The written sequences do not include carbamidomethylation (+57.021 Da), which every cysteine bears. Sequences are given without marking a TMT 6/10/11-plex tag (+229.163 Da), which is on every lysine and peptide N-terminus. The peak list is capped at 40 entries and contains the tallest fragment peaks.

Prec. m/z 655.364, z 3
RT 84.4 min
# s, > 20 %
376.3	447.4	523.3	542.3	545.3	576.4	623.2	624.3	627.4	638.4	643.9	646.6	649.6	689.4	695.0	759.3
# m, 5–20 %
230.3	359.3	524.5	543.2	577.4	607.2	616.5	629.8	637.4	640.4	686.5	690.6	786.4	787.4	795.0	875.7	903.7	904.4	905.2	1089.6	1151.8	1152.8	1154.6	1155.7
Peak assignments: b8(2+) = 638.4, y3 = 576.4, b7(2+) = 545.3, y4 = 689.4, b9(2+) = 695.0, b10(2+) = 759.3, y2 = 447.4, y8(2+) = 624.3, y1 = 376.3, parent-18(3+) = 649.6, b11(2+) = 795.0, b7 = 1089.6, y1-17 = 359.3, y3 13C = 577.4
Call: RAFNENQWIEAK
Confidence: high, 99%
Next best: none found
Modified residues: only the fixed ones | Molecular formula: C83[13C]8H140N22[15N]2O24 | Calculated monoisotopic mass: 1963.0681 Da | From protein: NAD+ synthase (PAPYR_668, A0ABQ8UYM3) | Observed mass: 1963.070 Da | Order taken from the database: R1-N4, E5-Q7

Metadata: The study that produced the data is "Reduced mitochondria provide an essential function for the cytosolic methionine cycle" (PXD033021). The sample is from Paratrimastix pyriformis. The sample: material: cells; tmt channels: differential centrifugation subcellular fractions (LOPIT). Proteins were digested with trypsin. Instrument: Orbitrap Fusion; fragmentation: CID. The fragment scans are low resolution (about ±0.5 m/z).